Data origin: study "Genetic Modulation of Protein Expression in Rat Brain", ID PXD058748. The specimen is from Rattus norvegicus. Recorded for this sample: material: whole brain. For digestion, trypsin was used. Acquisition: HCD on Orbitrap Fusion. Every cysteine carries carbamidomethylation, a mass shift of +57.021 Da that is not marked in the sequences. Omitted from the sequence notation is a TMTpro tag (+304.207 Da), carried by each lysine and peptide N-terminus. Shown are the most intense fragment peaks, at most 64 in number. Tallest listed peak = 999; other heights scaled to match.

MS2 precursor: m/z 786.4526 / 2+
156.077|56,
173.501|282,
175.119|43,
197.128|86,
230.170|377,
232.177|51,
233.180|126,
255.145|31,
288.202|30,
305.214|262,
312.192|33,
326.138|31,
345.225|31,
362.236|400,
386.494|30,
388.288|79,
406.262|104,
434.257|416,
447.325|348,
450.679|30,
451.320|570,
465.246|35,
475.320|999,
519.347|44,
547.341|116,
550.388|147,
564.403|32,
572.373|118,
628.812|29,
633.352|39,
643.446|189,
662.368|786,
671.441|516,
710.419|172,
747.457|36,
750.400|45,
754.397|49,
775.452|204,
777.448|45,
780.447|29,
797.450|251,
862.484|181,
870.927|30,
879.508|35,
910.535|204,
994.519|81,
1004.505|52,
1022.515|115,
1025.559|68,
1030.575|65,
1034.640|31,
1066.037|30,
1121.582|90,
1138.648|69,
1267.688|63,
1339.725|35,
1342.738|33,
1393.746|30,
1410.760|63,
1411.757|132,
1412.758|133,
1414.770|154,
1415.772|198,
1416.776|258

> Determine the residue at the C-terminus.
Lysine (K)

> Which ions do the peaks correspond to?
y1	451.32
y2	550.39
y3	710.42
y4	797.45
y5	910.54
y6	1025.56
y7	1138.65
b1	434.26
b2	547.34
b3	662.37
b4	775.45
b5	862.48
b6	1022.52
b7	1121.58
b6-H2O	1004.51
a1	406.26
a2	519.35
a4	747.46
a6	994.52
parent-H2O²⁺	777.45
whole tag	305.21

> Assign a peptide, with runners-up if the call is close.
1. EIDISCVK - secure